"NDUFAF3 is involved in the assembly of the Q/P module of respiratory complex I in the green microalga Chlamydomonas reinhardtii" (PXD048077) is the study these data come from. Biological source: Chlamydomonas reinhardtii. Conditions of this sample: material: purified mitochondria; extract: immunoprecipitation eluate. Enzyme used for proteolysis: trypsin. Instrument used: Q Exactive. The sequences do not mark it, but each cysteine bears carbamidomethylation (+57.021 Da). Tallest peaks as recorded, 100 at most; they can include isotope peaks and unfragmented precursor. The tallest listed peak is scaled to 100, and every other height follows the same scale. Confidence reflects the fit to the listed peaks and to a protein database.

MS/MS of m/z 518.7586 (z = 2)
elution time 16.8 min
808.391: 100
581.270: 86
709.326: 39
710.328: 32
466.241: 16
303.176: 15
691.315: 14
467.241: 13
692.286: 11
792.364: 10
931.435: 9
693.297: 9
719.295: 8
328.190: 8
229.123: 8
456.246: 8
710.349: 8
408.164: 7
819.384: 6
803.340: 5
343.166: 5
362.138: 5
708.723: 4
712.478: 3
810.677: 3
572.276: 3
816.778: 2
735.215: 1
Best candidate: DIVQDYQR 99%
Elemental formula: C44H69N13O16
Theoretical neutral mass: 1035.4985 Da
Precursor mass error: +4.0 ppm
Bonds covered: 5 of 7
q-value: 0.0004
Protein: Mitochondrial NADH:ubiquinone oxidoreductase 19 kDa subunit (CHLRE_02g100200v5, Q6QAY1)
Position in protein: 134-141
Taxon: Chlamydomonas reinhardtii
Order not fixed by the main ion series: D1-I2, Q7-R8
Marked peaks: y2 (303.18); b3 (328.19); b4 (456.25); y3 (466.24); y4 (581.27); y5-H2O (691.32); y5-NH3 (692.29); y5 (709.33); y5 M+1 (710.33); y6 (808.39)